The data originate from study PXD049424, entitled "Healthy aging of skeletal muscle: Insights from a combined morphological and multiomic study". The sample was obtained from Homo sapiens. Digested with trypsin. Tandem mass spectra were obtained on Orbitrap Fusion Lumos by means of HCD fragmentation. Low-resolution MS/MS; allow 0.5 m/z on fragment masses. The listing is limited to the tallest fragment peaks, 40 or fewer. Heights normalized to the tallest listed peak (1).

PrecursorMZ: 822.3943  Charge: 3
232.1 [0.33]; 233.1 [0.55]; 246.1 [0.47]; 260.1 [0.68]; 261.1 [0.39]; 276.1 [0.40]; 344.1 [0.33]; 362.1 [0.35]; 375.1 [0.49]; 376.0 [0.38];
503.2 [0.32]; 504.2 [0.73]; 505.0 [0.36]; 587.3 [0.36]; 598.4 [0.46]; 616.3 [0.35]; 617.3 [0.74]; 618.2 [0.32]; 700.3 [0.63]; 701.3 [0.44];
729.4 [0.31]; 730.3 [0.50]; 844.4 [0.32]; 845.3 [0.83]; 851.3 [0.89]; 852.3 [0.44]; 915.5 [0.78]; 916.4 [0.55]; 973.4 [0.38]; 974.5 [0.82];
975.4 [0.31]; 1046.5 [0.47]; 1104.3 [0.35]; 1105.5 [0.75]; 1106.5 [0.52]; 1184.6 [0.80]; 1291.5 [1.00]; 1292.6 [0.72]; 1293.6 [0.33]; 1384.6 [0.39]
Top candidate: KLETDISQMQGEMEDILQEAR via the M+1 peak
Probability correct: 0.55
Alternatives: KLETDISQMQGEMEDILQ[+0.9840]EAR 0.30
A deamidated peptide is hard to tell from a heavier isotope of the unmodified one.
Protein: Myosin-2 (MYH2, Q9UKX2)
Residues: 1735-1755
Protein's organism: Homo sapiens
Neutral mass: 2464.161 Da (M+1 peak)
Peaks accounted for under the best match:
y2 246.1
y3 375.1
y4 503.2
y5 616.3
y6 729.4
y7 844.4
y8 973.4
y10(2+) 617.3
b5 587.3
b6 700.3
b8 915.5
b9 1046.5
b8 13C 916.4